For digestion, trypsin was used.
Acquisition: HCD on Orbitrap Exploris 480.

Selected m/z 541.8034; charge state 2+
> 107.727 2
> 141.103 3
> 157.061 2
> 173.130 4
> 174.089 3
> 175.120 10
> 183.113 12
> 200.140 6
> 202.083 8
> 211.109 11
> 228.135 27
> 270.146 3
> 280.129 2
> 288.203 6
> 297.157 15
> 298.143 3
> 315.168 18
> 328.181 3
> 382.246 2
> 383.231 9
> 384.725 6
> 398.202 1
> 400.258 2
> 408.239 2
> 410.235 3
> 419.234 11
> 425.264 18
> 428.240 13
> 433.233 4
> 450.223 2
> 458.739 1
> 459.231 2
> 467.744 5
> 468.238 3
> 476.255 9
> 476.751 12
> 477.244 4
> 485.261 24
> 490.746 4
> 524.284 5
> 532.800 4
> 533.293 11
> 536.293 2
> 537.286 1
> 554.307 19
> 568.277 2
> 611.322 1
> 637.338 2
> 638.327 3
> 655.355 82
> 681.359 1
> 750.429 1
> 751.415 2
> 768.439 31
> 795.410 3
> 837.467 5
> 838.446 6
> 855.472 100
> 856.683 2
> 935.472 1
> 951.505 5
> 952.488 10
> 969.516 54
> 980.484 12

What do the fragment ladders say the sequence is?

The precursor m/z of 541.8034 at charge 2+ translates to a neutral mass of 1081.592 Da.

y series, C-terminal end first, starting from the mass of water plus a proton (19.018):
y1 175.120: +156.102 = R
y2 288.203: +113.083 = L/I
y3 425.264: +137.061 = H
y4 554.307: +129.043 = E
y5 655.355: +101.048 = T
y6 768.439: +113.084 = L/I
y7 855.472: +87.033 = S
y8 969.516: +114.044 = N
Gap between the last y ion and the whole peptide (MH+): 113.08 = L/I

b series (read from the N-terminus; start 1.007, a proton):
b2 228.135: +227.128 = possibly A + R, or L/I + N, or Q + V
b3 315.168: +87.033 = S
b? 795.410: +480.242 = an unread stretch
Delta (MH+ - H2O - last b): 269.18 = possibly L/I + R

So the match is INSLTEHLR, and its mass works out to 1081.588 Da. The ladders do not distinguish L from I.

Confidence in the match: high, 99%
Interpreted peaks:
- int(NS-CO), 174.09
- y(1), 175.12
- a(2), 200.14
- int(NS), 202.08
- b(2)-NH3, 211.11
- b(2), 228.14
- y(2), 288.20
- b(3)-H2O, 297.16
- b(3)-NH3, 298.14
- b(3), 315.17
- y(5)^2+, 328.18
- y(6)^2+, 384.73
- b(7)^2+, 398.20
- y(3)-NH3, 408.24
- y(7)-H2O^2+, 419.23
- y(3), 425.26
- y(7)^2+, 428.24
- y(8)-H2O^2+, 476.26
- y(8)-NH3^2+, 476.75
- y(8)^2+, 485.26
- precursor-H2O^2+, 532.80
- precursor-NH3^2+, 533.29
- y(4)-H2O, 536.29
- y(4)-NH3, 537.29
- y(4), 554.31
- y(5)-H2O, 637.34
- y(5)-NH3, 638.33
- y(5), 655.36
- y(6)-H2O, 750.43
- y(6)-NH3, 751.42
- y(6), 768.44
- b(7), 795.41
- y(7)-H2O, 837.47
- y(7)-NH3, 838.45
- y(7), 855.47
- y(8)-H2O, 951.51
- y(8)-NH3, 952.49
- y(8), 969.52